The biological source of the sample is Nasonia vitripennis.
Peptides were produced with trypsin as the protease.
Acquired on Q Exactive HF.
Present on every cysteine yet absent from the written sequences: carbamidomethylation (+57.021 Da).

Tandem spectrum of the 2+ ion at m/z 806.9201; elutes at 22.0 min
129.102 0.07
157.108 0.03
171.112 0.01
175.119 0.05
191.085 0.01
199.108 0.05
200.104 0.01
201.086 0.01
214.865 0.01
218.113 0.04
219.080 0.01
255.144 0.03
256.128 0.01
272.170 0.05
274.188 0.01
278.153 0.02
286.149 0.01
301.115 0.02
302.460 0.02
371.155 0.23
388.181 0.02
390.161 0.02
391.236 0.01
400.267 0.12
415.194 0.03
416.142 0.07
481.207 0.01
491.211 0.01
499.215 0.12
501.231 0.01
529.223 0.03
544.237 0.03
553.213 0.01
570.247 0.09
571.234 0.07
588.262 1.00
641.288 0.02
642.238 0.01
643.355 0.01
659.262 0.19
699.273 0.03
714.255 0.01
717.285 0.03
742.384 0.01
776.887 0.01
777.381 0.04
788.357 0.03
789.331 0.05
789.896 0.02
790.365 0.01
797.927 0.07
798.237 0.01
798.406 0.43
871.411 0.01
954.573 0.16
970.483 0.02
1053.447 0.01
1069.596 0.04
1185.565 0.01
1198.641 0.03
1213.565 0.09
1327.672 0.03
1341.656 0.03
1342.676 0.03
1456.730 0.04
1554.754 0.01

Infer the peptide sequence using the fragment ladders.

From precursor m/z 806.9201 and charge 2+, the neutral mass comes to 1611.826 Da.

y series read C-terminus first; origin at water plus a proton (19.018):
y1 175.119: +156.101 = R
y2 272.170: +97.051 = P
y3 400.267: +128.097 = K
y5 643.355: +243.088 = a gap consistent with D + Q, or E + N, or G + W
y? 954.573: +311.218 = a gap of unknown composition
y? 1069.596: +115.023 = D
y? 1198.641: +129.045 = E
y? 1327.672: +129.031 = E
y? 1456.730: +129.058 = E
From the end of the y ladder to the whole peptide (MH+): 156.10 = R

b series, read from the N-terminus, beginning at a proton (1.007):
b2 286.149: +285.142 = a gap consistent with E + R, or V + W
b3 415.194: +129.045 = E
b4 544.237: +129.043 = E
b5 659.262: +115.025 = D
b7 871.411: +212.149 = a gap consistent with L/I + V
b8 970.483: +99.072 = V
b10 1213.565: +243.082 = a gap consistent with D + Q, or E + N, or G + W
b11 1341.656: +128.091 = K
Beyond the last b ion, up to the whole peptide (MH+, less water): 253.17 = a gap consistent with P + R

Reading, N- to C-terminus: REEED<212.149>V<243.082>KPR (unresolved stretches are given as masses).

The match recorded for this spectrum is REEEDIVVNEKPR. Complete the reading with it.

212.149: IV, 212.152 by calculation
243.082: NE, 243.086 by calculation
Peptide mass: 1611.822 Da (calculated).

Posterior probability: 99%
Fragment assignments:
- 157.108: y1-18
- 175.119: y1
- 255.144: y2-17
- 272.170: y2
- 286.149: b2
- 400.267: y3
- 415.194: b3
- 544.237: b4
- 642.238: b5-17
- 643.355: y5
- 659.262: b5
- 797.927: precursor-18^2
- 798.406: precursor-17^2
- 871.411: b7
- 954.573: y8
- 970.483: b8
- 1069.596: y9
- 1198.641: y10
- 1213.565: b10
- 1327.672: y11
- 1341.656: b11
- 1456.730: y12